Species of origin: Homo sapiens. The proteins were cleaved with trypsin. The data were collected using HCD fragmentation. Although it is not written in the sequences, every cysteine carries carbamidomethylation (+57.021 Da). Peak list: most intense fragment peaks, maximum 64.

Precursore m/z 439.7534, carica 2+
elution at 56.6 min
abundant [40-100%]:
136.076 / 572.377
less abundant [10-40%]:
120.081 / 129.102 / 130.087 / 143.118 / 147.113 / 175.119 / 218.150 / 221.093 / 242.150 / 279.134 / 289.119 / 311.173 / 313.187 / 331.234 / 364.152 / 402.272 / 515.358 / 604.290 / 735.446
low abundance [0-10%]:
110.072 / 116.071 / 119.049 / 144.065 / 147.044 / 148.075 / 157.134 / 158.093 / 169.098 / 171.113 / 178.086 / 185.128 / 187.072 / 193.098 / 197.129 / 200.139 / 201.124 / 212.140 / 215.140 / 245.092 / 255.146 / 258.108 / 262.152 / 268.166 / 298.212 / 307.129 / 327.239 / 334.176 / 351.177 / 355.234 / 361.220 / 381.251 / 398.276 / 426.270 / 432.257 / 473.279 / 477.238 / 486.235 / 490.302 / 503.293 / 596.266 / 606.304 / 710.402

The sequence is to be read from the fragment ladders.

In neutral form, the 2+ precursor at m/z 439.7534 has a mass of 877.492 Da.

y series, C-terminal end first, starting from the mass of water plus a proton (19.018):
y1 147.113: +128.095 = K
y2 218.150: +71.037 = A
y3 331.234: +113.084 = L/I
y4 402.272: +71.038 = A
y5 515.358: +113.086 = L/I
y6 572.377: +57.019 = G
y7 735.446: +163.069 = Y
MH+ - last y ion: 143.05 = T with the terminal +42.01

b series (read from the N-terminus; start 1.007, a proton):
b1 144.065: +143.058 = T with the terminal +42.01
b2 307.129: +163.064 = Y
b3 364.152: +57.023 = G
b4 477.238: +113.086 = L/I

The matching peptide is (+42.01)-TYGLALAK; 877.491 Da is its calculated mass. Telling L from I takes more than these masses.

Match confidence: 99%
Assigned peaks: 116.071: a1+; 129.102: y1-H2O+; 130.087: y1-NH3+; 136.076: immonium Y; 143.118: int. GL-CO; 144.065: b1+; 147.113: y1+; 157.134: int. LA-CO; 171.113: int. GL; 185.128: int. LA; 193.098: int. YG-CO; 200.139: y2-H2O+; 201.124: y2-NH3+; 218.150: y2+; 221.093: int. YG; 242.150: int. GLA; 279.134: a2+; 289.119: b2-H2O+; 298.212: int. LAL; 307.129: b2+; 331.234: y3+; 334.176: int. YGL; 355.234: int. GLAL; 364.152: b3+; 402.272: y4+; 477.238: b4+; 515.358: y5+; 572.377: y6+; 735.446: y7+